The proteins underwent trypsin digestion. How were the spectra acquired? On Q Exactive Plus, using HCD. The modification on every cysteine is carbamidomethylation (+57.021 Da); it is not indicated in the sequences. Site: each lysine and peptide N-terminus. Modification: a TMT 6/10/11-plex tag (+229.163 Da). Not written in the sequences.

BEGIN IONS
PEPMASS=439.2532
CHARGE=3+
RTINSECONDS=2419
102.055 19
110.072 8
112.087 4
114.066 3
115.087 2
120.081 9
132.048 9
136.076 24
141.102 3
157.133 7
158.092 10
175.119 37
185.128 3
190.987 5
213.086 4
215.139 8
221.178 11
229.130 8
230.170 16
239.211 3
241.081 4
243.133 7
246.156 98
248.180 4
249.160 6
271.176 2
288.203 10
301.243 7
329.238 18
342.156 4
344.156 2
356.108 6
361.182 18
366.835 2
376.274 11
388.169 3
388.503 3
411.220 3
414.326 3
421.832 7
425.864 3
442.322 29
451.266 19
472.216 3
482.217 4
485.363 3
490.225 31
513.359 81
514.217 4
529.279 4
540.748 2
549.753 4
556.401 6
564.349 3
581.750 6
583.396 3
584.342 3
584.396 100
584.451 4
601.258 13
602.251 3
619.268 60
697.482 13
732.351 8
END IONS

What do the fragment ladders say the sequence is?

For precursor m/z 439.2532 and charge 3+: neutral mass 1314.738 Da.

y series read C-terminus first; origin at water plus a proton (19.018):
y1 175.119: +156.101 = R
y2 246.156: +71.037 = A
y3 361.182: +115.026 = D
y4 490.225: +129.043 = E
y5 619.268: +129.043 = E
y6 732.351: +113.083 = L/I
End of the y ladder to MH+: 583.39 = a gap, not read here

b series | from N-terminus | start H+ (1.007):
b1 329.238: +328.231 = V with the terminal +229.16
b2 442.322: +113.084 = L/I
b3 513.359: +71.037 = A
b4 584.396: +71.037 = A
b5 697.482: +113.086 = L/I

Answer: the peptide is VLAALEEDAR, with calculated mass 1314.735 Da. These steps cannot tell L from I.

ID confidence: confident, 99%
Marked peaks:
ion	m/z
Imm-E	102.055
Imm-R-NH3	112.087
internal LA-CO	157.133
y1-NH3	158.092
y1	175.119
internal LA	185.128
internal LE-CO	215.139
y2-NH3	229.130
cleaved tag	230.170
internal LE	243.133
y2	246.156
a1	301.243
b1	329.238
y3-NH3	344.156
y3	361.182
a2	414.326
b2	442.322
y4-H2O	472.216
a3	485.363
y4	490.225
b3	513.359
a4	556.401
b4	584.396
y5-H2O	601.258
y5	619.268
b5	697.482
y6	732.351